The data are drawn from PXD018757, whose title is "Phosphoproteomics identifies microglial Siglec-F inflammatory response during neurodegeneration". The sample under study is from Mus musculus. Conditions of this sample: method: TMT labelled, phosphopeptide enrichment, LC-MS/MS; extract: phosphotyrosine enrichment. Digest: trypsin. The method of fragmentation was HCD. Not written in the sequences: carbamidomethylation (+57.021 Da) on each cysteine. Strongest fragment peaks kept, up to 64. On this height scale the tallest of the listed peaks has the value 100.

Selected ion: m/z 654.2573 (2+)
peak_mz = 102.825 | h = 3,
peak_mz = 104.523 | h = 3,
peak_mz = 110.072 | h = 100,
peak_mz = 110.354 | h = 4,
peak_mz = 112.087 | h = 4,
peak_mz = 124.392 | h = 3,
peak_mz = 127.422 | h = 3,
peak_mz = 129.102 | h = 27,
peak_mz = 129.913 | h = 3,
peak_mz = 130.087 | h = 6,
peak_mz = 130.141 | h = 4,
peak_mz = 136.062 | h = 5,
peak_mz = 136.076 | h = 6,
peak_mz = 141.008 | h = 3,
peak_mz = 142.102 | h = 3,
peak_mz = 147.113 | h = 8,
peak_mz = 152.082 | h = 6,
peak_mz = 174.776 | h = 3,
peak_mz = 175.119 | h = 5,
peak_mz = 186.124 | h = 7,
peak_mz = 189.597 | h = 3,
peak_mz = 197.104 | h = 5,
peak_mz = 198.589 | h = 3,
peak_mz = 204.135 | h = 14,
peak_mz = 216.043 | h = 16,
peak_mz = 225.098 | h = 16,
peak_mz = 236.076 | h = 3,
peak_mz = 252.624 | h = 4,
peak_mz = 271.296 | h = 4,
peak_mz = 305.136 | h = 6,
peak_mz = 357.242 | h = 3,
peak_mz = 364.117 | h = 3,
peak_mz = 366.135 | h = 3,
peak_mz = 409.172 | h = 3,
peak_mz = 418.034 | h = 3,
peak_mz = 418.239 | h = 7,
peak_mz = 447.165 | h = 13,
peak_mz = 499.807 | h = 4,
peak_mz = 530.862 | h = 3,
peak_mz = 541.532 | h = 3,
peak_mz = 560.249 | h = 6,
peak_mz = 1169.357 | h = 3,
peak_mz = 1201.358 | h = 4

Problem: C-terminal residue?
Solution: K (lysine).

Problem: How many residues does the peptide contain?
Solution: Length: 10 residues.

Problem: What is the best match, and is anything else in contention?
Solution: HSQLS(ph)DLY(ph)GK [98%]

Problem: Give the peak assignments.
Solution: immonium H 110.072; y1-H2O 129.102; immonium Y(ph) 216.043; b2 225.098; y2 204.135; y3 447.165; y1 147.113; y2-H2O 186.124; y1-NH3 130.087; immonium Y 136.076; y4 560.249; a2 197.104

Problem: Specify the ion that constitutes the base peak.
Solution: m/z 110.072 is labelled immonium H, which refers to the immonium ion of histidine.

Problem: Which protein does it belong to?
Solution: Glutamate receptor ionotropic, NMDA 2B (Grin2b, Q01097), residues 1032 to 1041.

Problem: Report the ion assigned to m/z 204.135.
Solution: m/z 204.135 represents y2, namely the last 2 residues (GK), charge 1+.

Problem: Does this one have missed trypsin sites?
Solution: The peptide contains none.